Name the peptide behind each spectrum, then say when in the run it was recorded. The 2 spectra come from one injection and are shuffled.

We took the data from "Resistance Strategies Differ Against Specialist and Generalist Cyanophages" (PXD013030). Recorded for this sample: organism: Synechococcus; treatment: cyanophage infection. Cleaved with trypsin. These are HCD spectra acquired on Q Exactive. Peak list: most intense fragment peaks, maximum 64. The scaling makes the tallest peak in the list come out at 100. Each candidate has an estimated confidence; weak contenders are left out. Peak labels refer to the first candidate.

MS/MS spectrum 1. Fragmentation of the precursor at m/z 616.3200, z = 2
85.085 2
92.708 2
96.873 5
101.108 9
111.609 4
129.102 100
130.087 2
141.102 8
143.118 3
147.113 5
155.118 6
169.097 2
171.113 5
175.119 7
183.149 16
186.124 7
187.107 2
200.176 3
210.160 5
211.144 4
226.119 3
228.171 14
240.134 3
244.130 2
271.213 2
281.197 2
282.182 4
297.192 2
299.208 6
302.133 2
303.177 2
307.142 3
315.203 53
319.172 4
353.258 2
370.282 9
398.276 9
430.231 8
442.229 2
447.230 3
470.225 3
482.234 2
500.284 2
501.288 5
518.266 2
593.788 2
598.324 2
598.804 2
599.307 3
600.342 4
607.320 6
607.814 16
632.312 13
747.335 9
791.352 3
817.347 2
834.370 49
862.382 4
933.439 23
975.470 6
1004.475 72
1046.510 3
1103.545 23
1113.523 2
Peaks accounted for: 101.108 [a1]; 143.118 [int. VA-CO]; 169.097 [int. VS-H2O]; 171.113 [int. VA]; 175.119 [y1]; 187.107 [int. VS]; 200.176 [a2]; 210.160 [b2-H2O]; 211.144 [b2-NH3]; 228.171 [b2]; 271.213 [a3]; 281.197 [b3-H2O]; 282.182 [b3-NH3]; 299.208 [b3]; 302.133 [int. VSD]; 319.172 [y3]; 370.282 [a4]; 398.276 [b4]; 447.230 [y4]; 518.266 [y5]; 607.320 [precursor-H2O^2+]; 607.814 [precursor-NH3^2+]; 632.312 [y6]; 747.335 [y7]; 817.347 [y8-NH3]; 834.370 [y8]; 933.439 [y9]; 1004.475 [y10]; 1103.545 [y11]
Likeliest peptide: KVAVSDNAQGSR
Match probability: 0.90
RT (min): 45.6

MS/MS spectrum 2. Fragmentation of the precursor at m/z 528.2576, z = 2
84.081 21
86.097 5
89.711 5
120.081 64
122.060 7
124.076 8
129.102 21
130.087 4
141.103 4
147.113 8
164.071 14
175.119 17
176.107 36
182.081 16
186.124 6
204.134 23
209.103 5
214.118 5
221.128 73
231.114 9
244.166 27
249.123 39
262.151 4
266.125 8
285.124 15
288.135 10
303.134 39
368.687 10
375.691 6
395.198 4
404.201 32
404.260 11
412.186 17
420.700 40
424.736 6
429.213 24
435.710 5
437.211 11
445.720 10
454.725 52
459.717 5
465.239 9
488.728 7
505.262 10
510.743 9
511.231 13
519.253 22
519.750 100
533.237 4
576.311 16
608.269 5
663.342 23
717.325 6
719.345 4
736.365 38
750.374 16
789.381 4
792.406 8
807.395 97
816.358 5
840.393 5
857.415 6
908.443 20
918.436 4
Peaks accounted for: 84.081 [imm K-NH3]; 120.081 [imm F]; 175.119 [y1]; 221.128 [a2]; 231.114 [b2-H2O]; 249.123 [b2]; 288.135 [b3-H2O]; 375.691 [y7^2+]; 395.198 [y8-H2O^2+]; 404.201 [y8^2+]; 404.260 [y3]; 445.720 [y9-H2O^2+]; 454.725 [y9^2+]; 519.253 [precursor-H2O^2+]; 519.750 [precursor-NH3^2+]; 576.311 [y5]; 663.342 [y6]; 750.374 [y7]; 789.381 [y8-H2O]; 807.395 [y8]; 908.443 [y9]
Likeliest peptide: FTGSSGDTKR
Match probability: 0.99
RT (min): 44.3